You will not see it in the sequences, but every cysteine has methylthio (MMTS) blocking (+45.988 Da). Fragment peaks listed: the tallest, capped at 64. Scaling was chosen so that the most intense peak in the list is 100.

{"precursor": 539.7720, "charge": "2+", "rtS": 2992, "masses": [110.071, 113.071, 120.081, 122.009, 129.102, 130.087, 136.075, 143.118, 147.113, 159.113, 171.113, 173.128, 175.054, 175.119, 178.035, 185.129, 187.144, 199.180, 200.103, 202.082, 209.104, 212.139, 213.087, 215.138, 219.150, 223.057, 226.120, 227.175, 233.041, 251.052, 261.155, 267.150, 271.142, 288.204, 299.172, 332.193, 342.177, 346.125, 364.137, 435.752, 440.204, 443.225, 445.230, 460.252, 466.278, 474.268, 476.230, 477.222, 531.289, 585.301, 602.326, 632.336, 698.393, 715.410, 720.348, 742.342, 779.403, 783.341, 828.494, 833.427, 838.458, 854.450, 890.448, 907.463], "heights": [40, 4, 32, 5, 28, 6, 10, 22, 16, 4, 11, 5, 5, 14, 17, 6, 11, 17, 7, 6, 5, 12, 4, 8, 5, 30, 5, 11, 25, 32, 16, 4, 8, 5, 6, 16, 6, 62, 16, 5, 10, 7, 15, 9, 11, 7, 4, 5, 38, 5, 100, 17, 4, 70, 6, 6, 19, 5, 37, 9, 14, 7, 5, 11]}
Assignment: CTLLAAQANK
Estimated confidence: 99%
Close rivals: -
Mods: only the fixed ones
Elemental formula: C44H79N13O14S2
Calculated monoisotopic mass: 1077.5311 Da
Error: -1.5 ppm
Matched intensity: 61%
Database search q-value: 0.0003
From protein: Ankyrin repeat and FYVE domain containing 1 (Ankfy1, A0A8I5Y6Q8)
Protein's organism: Rattus norvegicus
Precursor neutral mass: 1077.529 Da
Identified fragments:
147.113 → y1
261.155 → y2
332.193 → y3
460.252 → y4
531.289 → y5
602.326 → y6
715.410 → y7
828.494 → y8
251.052 → b2
364.137 → b3
477.222 → b4
129.102 → y1-H2O
130.087 → y1-NH3
443.225 → y4-NH3
585.301 → y6-NH3
233.041 → b2-H2O
346.125 → b3-H2O
122.009 → a1
223.057 → a2
185.129 → int(LA)
187.144 → int(TL-CO)
199.180 → int(LL-CO)
200.103 → int(AQ)
215.138 → int(TL)
227.175 → int(LL)
271.142 → int(AAQ)
342.177 → int(AAQA)

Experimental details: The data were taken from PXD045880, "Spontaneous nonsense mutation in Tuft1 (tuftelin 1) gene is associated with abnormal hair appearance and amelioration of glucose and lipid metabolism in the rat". Sampled organism(s): Rattus norvegicus. The study asks how a spontaneous nonsense mutation in the Tuft1 gene, found in the BXH6 recombinant inbred rat strain, affects glucose and lipid metabolism. Liver proteomes of four wild-type and four Tuft1 mutant BXH6 rats were compared by label-free DDA proteomics. Recorded for this sample: strain: BXH6 recombinant inbred; material: liver; genotype: wild type. Cleaved with trypsin. Instrument: Orbitrap Exploris 480 (fragmentation by HCD).